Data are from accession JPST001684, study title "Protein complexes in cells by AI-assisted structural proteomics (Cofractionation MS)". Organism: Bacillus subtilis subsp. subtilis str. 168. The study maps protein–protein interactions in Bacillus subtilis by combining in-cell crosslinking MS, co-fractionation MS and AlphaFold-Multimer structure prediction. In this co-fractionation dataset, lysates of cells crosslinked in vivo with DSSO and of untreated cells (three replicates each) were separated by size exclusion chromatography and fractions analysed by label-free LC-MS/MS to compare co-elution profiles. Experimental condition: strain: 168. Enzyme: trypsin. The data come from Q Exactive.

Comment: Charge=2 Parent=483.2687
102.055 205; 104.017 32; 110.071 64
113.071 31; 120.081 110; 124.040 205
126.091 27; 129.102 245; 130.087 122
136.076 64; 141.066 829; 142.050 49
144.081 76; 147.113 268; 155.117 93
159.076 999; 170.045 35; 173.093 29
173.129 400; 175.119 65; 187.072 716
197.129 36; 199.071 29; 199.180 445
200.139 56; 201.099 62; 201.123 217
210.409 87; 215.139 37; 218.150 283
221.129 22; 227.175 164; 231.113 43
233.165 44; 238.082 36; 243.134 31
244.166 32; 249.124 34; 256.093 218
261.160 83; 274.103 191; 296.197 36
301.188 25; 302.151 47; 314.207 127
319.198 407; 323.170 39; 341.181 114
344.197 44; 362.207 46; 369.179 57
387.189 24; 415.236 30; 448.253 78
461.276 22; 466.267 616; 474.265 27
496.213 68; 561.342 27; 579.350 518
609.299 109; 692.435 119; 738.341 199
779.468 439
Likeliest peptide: GESLIFTAK
How sure: fairly confident
Next best: GESILFTAK (doubtful)
Elemental formula: C44H72N10O14 | Calculated monoisotopic mass: 964.5229 Da | Bond coverage: 7 of 8 | Order taken from the database: G1-E2
Fragment matches under the best match: 102.055 -> immonium E, 120.081 -> immonium F, 129.102 -> y1-H2O, 130.087 -> y1-NH3, 147.113 -> y1, 159.076 -> a2, 173.093 -> internal TA, 187.072 -> b2, 199.180 -> internal LI-CO, 200.139 -> y2-H2O, 201.123 -> y2-NH3, 218.150 -> y2, 221.129 -> internal FT-CO, 227.175 -> internal LI, 231.113 -> internal FT-H2O, 233.165 -> internal IF-CO, 249.124 -> internal FT, 256.093 -> b3-H2O, 261.160 -> internal IF, 274.103 -> b3, 296.197 -> internal SLI-H2O, 301.188 -> y3-H2O, 314.207 -> internal SLI, 319.198 -> y3, 344.197 -> internal IFT-H2O, 362.207 -> internal IFT, 369.179 -> b4-H2O, 387.189 -> b4, 448.253 -> y4-H2O, 461.276 -> internal SLIF, 466.267 -> y4, 474.265 -> precursor-H2O++, 561.342 -> y5-H2O, 579.350 -> y5, 692.435 -> y6, 779.468 -> y7